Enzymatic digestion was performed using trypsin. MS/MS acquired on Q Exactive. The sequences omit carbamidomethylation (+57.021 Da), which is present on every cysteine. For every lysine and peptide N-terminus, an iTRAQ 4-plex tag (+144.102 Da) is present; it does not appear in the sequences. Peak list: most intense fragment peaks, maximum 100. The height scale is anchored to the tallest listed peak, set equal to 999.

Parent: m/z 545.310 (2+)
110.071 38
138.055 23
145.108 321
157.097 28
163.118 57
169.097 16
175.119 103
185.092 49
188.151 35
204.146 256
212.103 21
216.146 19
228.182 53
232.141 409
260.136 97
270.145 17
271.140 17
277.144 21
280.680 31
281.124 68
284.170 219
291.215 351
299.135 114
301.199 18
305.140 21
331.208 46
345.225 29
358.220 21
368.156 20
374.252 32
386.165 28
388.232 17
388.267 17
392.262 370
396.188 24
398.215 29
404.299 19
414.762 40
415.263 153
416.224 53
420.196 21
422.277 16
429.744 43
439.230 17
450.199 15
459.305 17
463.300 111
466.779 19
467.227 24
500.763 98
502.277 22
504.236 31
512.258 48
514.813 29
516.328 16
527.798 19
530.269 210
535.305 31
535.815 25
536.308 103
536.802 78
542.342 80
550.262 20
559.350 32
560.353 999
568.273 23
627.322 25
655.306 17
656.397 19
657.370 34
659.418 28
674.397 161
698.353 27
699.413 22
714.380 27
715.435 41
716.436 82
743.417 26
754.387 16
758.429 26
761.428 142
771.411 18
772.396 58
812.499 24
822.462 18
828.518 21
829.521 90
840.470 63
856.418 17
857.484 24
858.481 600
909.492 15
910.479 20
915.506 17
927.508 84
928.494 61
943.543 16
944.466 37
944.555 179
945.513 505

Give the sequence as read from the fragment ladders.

A neutral mass of 1088.605 Da follows from the precursor at m/z 545.310 with charge 2+.

The y-ion series, read from the C-terminus, with a start of 19.018 (water plus a proton):
y1 291.215: +272.197 = K(+144.10)
y2 392.262: +101.047 = T
y3 463.300: +71.038 = A
y4 560.353: +97.053 = P
y5 674.397: +114.044 = N
y6 761.428: +87.031 = S
y7 858.481: +97.053 = P
Subtract the last y ion from the whole peptide (MH+): 231.13 = S with the terminal +144.10

b series, reading in from the N-terminus, initial value a proton (1.007):
b1 232.141: +231.134 = S with the terminal +144.10
b3 416.224: +184.083 = possibly P + S (order not shown)
b4 530.269: +114.045 = N
b5 627.322: +97.053 = P
b6 698.353: +71.031 = A
Subtracting water and the last b ion from MH+: 373.25 = possibly K(+144.10) + T (order not shown)

The matched peptide is SPSNPATK, calculated mass 1088.607 Da.

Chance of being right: 99%
Peak annotations:
- 145.108: intact tag
- 157.097: PS-CO internal
- 169.097: PA internal
- 185.092: PS internal
- 204.146: a1
- 212.103: NP internal
- 232.141: b1
- 270.145: PAT internal
- 280.680: y4²⁺
- 281.124: PSN-H2O internal
- 291.215: y1
- 299.135: PSN internal
- 301.199: a2
- 374.252: y2-H2O
- 388.232: a3
- 392.262: y2
- 396.188: PSNP internal
- 398.215: b3-H2O
- 416.224: b3
- 429.744: y7²⁺
- 463.300: y3
- 467.227: PSNPA internal
- 502.277: a4
- 512.258: b4-H2O
- 530.269: b4
- 536.308: p-H2O²⁺
- 536.802: p-NH3²⁺
- 542.342: y4-H2O
- 560.353: y4
- 568.273: PSNPAT internal
- 627.322: b5
- 657.370: y5-NH3
- 674.397: y5
- 698.353: b6
- 743.417: y6-H2O
- 761.428: y6
- 840.470: y7-H2O
- 858.481: y7